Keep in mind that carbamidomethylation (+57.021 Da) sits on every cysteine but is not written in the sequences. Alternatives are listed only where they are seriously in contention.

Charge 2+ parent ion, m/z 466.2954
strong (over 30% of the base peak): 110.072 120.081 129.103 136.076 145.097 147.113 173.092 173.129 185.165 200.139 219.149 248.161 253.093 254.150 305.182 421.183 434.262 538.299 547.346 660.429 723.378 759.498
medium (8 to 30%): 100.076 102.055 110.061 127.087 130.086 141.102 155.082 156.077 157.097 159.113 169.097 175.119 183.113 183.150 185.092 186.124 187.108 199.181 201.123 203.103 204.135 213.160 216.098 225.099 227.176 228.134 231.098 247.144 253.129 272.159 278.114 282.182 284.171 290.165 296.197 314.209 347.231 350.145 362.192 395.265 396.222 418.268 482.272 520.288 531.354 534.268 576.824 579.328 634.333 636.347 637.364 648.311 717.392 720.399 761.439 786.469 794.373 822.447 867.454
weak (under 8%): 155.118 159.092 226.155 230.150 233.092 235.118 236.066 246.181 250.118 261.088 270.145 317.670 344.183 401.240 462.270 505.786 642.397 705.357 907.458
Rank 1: ATVLLSVTK (confidence 0.99)
PTMs: none
Theoretical neutral mass: 930.5750 Da
Precursor error: +1.4 ppm
Matched intensity: 29%
Bonds covered: 7 of 8
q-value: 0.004
From protein: Programmed cell death protein 4 (PDCD4, Q98TX3)
Residues: 296-304
Species: Gallus gallus
Measured neutral mass: 930.576 Da
Order not fixed by the main ion series: A1-T2
Annotated peaks:
y1-H2O: 129.103
y1-NH3: 130.086
a2: 145.097
y1: 147.113
b2-H2O: 155.082
b2: 173.092
y2-H2O: 230.150
y2: 248.161
b3-H2O: 254.150
b3: 272.159
internal-TVL-H2O: 296.197
internal-TVL: 314.209
y3: 347.231
internal-LSVT: 401.240
y4: 434.262
y5: 547.346
y6: 660.429
y7: 759.498
Another precursor seems to contribute: DHPALNYNIVSGPPTHK (4+), giving b2 253.093, y2 284.171, b3 350.145, b4 421.183, y4 482.272, b5 534.268, y5 579.328, y6 636.347, b6 648.311, y7 723.378, y8 822.447

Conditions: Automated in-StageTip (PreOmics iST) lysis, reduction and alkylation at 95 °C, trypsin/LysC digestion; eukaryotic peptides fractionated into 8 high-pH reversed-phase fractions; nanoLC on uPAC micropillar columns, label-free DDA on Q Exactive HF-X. Conditions of this sample: organism: Gallus gallus; fraction: high-pH fraction 7. Enzyme used for proteolysis: trypsin. Fragmentation: HCD.